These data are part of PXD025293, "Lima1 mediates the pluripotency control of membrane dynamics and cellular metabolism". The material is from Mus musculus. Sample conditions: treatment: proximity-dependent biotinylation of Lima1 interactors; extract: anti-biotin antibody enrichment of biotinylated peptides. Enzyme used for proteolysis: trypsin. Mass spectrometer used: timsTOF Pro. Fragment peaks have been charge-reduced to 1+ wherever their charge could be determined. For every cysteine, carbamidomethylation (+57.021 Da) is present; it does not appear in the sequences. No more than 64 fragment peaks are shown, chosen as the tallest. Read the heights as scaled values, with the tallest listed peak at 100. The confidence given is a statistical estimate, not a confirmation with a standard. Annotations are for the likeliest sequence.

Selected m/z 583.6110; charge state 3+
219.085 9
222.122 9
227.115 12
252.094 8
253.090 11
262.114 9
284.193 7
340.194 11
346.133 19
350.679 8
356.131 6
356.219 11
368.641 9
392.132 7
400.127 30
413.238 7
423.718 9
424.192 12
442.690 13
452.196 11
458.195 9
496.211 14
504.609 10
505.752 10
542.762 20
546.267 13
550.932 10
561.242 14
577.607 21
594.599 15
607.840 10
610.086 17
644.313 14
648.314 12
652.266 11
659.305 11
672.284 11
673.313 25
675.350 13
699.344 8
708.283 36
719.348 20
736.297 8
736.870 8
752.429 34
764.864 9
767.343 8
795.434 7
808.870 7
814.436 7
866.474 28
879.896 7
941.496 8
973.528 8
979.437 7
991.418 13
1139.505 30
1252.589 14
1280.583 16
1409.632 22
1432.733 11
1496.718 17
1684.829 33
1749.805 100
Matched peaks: 227.115 (y2 +AH), 340.194 (y3 +I), 752.429 (y7), 866.474 (y8 +N), 675.350 (y12^2), 1496.718 (y13 +M(ox)), 253.090 (b2 +DH), 400.127 (b3 +M(ox)), 736.297 (b6 +AQH), 368.641 (b6^2), 1280.583 (b11), 1409.632 (b12 +E), 1432.733 (y13-CH4SO), 808.870 (y14-NH3^2), 672.284 (b6-CH4SO), 708.283 (a6), 1252.589 (a11), 577.607 (p-H2O^3), 356.219 (internal-LLE), 413.238 (internal-GLLE)
Proposed sequence: DHM(ox)AQHFNGLLEIAH (confidence 0.99)
Elemental formula: C76H113N23O23S; Calculated monoisotopic mass: 1747.8100 Da; Cleavages seen: 8 of 14; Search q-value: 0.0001; From protein: Transportin-3 (Tnpo3, Q6P2B1); Protein positions: 532-546; Protein's organism: Mus musculus; Measured neutral mass: 1747.811 Da; Cleavage: one end was not made by the enzyme; Order not shown by the fragments: D1-H2, A4-H6, G9-L11, A14-H15